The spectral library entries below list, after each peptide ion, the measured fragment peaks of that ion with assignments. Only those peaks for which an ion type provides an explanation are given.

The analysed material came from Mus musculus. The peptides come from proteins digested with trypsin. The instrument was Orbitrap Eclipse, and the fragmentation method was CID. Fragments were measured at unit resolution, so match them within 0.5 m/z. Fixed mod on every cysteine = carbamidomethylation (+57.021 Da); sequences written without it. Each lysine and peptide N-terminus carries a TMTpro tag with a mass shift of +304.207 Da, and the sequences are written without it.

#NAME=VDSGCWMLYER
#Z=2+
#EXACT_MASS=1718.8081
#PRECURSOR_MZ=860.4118
1) 376.3  9 (a1)
2) 519.1  21 (b2)
3) 823.4  11 (b5)
4) 851.4  9 (parent-H2O²⁺)
5) 897.3  9 (y6)
6) 1009.4  15 (b6)
7) 1114.5  12 (y8)
8) 1140.6  23 (b7)
9) 1201.5  100 (y9)
10) 1202.5  16 (y9 iso1)
11) 1253.6  19 (b8)
12) 1316.5  55 (y10)
13) 1317.4  8 (y10 iso1)
14) 1545.7  25 (b10)
Reliability: 0.99

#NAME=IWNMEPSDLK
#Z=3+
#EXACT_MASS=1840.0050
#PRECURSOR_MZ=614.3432
1) 418.3  4 (b1)
2) 423.5  8 (y5-H2O²⁺)
3) 432.5  100 (y5²⁺)
4) 451.5  32 (y1)
5) 452.6  4 (y1 iso1)
6) 490.1  22 (b5²⁺)
7) 497.0  3 (y6²⁺)
8) 564.5  13 (y2)
9) 565.6  4 (y2 iso1)
10) 639.4  9 (b8²⁺)
11) 679.6  3 (y3)
12) 695.9  12 (b9²⁺)
13) 718.5  8 (b3)
14) 719.5  4 (b3 iso1)
15) 849.6  5 (b4)
16) 850.6  3 (b4 iso1)
17) 863.7  21 (y5)
18) 864.7  9 (y5 iso1)
19) 978.5  48 (b5)
20) 979.6  33 (b5 iso1)
Reliability: 0.99